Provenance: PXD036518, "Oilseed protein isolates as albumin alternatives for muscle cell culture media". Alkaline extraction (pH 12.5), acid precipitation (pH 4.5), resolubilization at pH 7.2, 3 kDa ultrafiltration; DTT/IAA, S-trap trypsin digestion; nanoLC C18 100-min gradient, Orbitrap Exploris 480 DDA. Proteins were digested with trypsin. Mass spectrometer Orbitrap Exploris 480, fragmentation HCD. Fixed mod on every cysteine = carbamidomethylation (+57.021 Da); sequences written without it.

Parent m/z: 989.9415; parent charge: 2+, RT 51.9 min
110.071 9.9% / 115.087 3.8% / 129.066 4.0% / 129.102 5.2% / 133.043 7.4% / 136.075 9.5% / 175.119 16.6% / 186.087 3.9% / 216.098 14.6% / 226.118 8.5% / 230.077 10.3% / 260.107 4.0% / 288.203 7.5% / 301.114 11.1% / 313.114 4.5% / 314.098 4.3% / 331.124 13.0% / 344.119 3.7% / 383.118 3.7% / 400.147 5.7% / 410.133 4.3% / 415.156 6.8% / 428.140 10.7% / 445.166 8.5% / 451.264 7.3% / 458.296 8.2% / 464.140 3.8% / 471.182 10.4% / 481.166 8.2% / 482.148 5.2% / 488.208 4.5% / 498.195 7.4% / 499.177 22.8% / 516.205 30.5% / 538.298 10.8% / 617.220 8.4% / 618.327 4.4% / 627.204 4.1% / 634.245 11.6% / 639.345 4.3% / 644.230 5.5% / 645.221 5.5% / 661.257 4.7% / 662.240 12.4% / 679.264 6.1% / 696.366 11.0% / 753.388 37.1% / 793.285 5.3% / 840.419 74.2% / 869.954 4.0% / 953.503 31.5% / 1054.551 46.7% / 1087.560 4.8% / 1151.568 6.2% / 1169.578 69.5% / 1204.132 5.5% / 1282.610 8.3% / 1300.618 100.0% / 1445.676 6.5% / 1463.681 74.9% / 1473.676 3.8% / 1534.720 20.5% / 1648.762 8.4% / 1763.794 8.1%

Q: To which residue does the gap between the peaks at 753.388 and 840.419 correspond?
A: A difference of 87.031 is observed; it matches serine (S), residue mass 87.032.

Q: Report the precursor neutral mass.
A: Subtract 1.00728 from the m/z and multiply the result by 2: 1977.868 Da.

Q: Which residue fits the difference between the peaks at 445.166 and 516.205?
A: The gap is 71.039, which matches alanine (A), residue mass 71.037.

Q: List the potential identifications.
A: TNDNAYMN[+0.9840]TLSGGTSYLR
Chance of being right: 99%

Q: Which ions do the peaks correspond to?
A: 136.075 (Imm-Y); 175.119 (y1); 186.087 (internal NA); 216.098 (b2); 230.077 (internal ND); 288.203 (y2); 301.114 (internal DNA); 313.114 (b3-H2O); 314.098 (b3-NH3); 331.124 (b3); 344.119 (internal NDN); 415.156 (internal NDNA); 428.140 (b4-NH3); 445.166 (b4); 451.264 (y3); 488.208 (a5); 498.195 (b5-H2O); 499.177 (b5-NH3); 516.205 (b5); 538.298 (y4); 639.345 (y5); 661.257 (b6-H2O); 662.240 (b6-NH3); 679.264 (b6); 696.366 (y6); 753.388 (y7); 793.285 (b7-NH3); 840.419 (y8); 953.503 (y9); 1054.551 (y10); 1151.568 (y11-H2O); 1169.578 (y11); 1282.610 (y12-H2O); 1300.618 (y12); 1445.676 (y13-H2O); 1463.681 (y13); 1534.720 (y14); 1648.762 (y15); 1763.794 (y16)

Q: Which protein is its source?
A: 11S globulin (HID58_036973, A0ABQ8C9A8, Brassica napus), residues 392 to 409; the same sequence is also encoded elsewhere (other genes: 3).

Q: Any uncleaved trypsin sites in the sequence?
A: There are none.

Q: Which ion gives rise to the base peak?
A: Identity of m/z 1300.618: y12 - the last 12 residues (MNTLSGGTSYLR), charge 1+.

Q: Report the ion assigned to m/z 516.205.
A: Peak at m/z 516.205, assigned b5: the first 5 residues (TNDNA), charge 1+.